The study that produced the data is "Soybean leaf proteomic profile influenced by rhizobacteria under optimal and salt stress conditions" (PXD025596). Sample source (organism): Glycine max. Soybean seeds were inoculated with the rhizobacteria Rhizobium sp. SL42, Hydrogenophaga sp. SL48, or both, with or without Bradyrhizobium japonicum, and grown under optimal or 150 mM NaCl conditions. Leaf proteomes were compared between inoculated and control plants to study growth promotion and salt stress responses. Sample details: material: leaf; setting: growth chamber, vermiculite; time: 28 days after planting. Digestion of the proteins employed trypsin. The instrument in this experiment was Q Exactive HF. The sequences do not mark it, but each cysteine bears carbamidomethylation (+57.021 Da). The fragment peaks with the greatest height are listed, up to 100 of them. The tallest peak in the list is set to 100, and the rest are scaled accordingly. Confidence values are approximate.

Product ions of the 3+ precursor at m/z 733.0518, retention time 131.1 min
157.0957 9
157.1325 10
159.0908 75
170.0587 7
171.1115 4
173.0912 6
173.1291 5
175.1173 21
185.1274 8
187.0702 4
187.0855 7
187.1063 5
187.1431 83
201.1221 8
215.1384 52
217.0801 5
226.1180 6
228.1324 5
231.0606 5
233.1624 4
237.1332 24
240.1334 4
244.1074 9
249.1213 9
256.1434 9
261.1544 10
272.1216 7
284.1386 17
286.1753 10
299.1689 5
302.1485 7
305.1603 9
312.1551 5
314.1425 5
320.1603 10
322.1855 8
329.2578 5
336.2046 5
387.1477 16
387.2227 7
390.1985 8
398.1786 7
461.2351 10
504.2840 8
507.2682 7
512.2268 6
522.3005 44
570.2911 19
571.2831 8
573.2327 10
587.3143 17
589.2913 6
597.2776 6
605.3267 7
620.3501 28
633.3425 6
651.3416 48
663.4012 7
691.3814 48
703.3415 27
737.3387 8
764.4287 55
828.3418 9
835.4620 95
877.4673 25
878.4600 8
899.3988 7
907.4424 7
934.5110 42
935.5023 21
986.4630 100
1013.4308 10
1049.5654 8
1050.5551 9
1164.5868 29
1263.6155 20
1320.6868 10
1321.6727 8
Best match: VHVGNLAWGVDDVALESLFR [0.99]
Modifications: none
Matched intensity: 51%
Protein's organism: Glycine max
Neutral mass: 2196.134 Da
Order not shown by the fragments: V1-H2, G4-N5, G9-V10, S17-L18
Fragment matches: 157.0957 int VG, 157.1325 int LA-CO, 159.0908 imm W, 171.1115 int VA, 173.1291 int SL-CO, 175.1173 y1, 185.1274 int LA, 201.1221 int SL, 217.0801 int ES, 228.1324 int NL, 231.0606 int DD, 237.1332 b2, 244.1074 int WG, 272.1216 int GVD, 299.1689 int NLA, 305.1603 y2-NH3, 322.1855 y2, 336.2046 b3, 387.1477 int GVDD, 504.2840 y4-H2O, 507.2682 b5, 522.3005 y4, 620.3501 b6, 633.3425 y5-H2O, 651.3416 y5, 691.3814 b7, 764.4287 y6, 835.4620 y7, 877.4673 b8, 1049.5654 y9, 1164.5868 y10, 1263.6155 b12, 1320.6868 y12